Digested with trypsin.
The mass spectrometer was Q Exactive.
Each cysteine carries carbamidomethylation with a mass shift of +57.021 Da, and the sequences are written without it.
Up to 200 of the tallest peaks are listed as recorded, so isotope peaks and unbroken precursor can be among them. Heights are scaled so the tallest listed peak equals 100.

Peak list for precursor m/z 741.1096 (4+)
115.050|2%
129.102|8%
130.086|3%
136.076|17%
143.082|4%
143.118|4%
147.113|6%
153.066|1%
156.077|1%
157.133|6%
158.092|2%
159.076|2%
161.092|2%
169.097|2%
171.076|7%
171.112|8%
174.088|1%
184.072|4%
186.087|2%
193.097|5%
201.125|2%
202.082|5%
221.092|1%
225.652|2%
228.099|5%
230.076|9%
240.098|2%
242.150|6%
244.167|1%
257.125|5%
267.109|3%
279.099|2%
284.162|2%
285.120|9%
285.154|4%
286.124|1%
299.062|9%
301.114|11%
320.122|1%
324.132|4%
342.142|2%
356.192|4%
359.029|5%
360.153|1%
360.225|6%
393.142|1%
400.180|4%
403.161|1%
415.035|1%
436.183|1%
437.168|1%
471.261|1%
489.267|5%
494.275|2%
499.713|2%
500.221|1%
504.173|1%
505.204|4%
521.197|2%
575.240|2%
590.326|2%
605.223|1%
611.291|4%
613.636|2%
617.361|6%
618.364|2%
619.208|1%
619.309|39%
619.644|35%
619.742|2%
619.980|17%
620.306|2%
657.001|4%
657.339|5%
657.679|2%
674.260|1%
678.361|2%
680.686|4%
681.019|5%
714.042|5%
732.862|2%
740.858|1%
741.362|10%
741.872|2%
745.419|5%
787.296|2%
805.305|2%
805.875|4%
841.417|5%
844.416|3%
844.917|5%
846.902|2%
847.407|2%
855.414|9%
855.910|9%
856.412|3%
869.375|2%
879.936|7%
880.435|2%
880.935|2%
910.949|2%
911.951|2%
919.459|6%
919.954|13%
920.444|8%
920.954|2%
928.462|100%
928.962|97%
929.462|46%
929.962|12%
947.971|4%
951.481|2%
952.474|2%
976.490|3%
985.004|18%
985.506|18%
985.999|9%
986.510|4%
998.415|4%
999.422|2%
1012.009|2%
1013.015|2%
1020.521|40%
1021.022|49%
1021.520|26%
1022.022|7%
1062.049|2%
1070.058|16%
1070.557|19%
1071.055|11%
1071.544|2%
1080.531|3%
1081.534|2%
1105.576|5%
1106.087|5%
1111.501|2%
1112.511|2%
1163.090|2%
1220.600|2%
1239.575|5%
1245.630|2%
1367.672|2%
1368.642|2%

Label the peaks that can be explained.
115.050 b2, 129.102 y1-H2O, 130.086 y1-NH3, 136.076 immonium Y, 143.118 AV-CO internal, 147.113 y1, 158.092 NA-CO internal, 159.076 TG internal, 169.097 PA internal, 171.112 AV internal, 174.088 a3, 184.072 b3-H2O, 186.087 NA internal, 193.097 GY-CO internal, 202.082 b3, 221.092 GY internal, 230.076 DN internal, 242.150 LQ internal, 279.099 YD internal, 285.120 b4-H2O, 285.154 NAV internal, 286.124 b4-H2O+i, 301.114 DNA internal, 342.142 b5-H2O, 356.192 NAVA internal, 360.153 b5, 360.225 y3, 393.142 YDN internal, 400.180 DNAV internal, 437.168 TGYD internal, 471.261 y4-H2O, 489.267 y4, 494.275 y8^2, 505.204 b6-H2O, 617.361 y5, 618.364 y5+i, 619.309 y17^3, 619.644 y17^3+i, 619.980 y17^3+2i, 657.001 y18^3, 657.339 y18^3+i, 657.679 y18^3+2i, 680.686 y19^3, 681.019 y19^3+i, 745.419 y6, 805.305 b9-H2O, 844.416 y15^2, 844.917 y15^2+i, 879.936 y16^2, 880.435 y16^2+i, 880.935 y16^2+2i, 919.459 y17-H2O^2, 919.954 y17-NH3^2, 928.462 y17^2, 928.962 y17^2+i, 929.462 y17^2+2i, 929.962 y17^2+3i, 976.490 y18-NH3^2, 985.004 y18^2, 985.506 y18^2+i, 985.999 y18^2+2i, 1012.009 y19-NH3^2, 1020.521 y19^2, 1021.022 y19^2+i, 1021.520 y19^2+2i, 1022.022 y19^2+3i, 1070.058 y20^2, 1070.557 y20^2+i, 1071.055 y20^2+2i, 1105.576 y21^2, 1106.087 y21^2+i, 1245.630 y10

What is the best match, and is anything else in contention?
  GGSTGYDNAVALPAGGRGDEEELQKENVK: secure

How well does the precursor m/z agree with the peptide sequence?
Calculation gives m/z 741.1101, hence an error of -0.6 ppm.

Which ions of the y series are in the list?
y1, y3, y4, y5, y6, y8, y10, y15, y16, y17, y18, y19, y20 and y21.